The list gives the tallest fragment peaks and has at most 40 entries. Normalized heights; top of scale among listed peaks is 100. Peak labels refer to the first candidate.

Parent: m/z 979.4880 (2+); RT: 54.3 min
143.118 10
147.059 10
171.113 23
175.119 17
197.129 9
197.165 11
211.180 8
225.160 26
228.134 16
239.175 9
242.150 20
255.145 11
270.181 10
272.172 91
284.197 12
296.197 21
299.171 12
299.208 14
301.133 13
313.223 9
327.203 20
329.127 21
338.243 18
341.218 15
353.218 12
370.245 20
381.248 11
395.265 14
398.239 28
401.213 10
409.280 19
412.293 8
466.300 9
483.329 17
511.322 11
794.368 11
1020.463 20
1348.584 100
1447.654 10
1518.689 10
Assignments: 143.118 int. LG-CO, 171.113 int. LG, 175.119 y1+, 197.129 int. VP, 242.150 int. GLA, 255.145 y2-NH3+, 270.181 b3+, 272.172 y2+, 284.197 int. LGL, 299.208 a4+, 327.203 b4+, 329.127 int. PGC[+71.0371], 341.218 int. GLAV, 381.248 int. LAVP, 401.213 y3+, 483.329 a6+, 511.322 b6+, 794.368 y6+, 1020.463 y8+, 1348.584 y11+, 1447.654 y12+, 1518.689 y13+
Sequence: GVLGLAVPGC[+71.0371]PETYEEPR (leaning)
Neutral mass: 1956.961 Da

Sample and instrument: The enzyme used for digestion was trypsin. Fragmentation technique: HCD.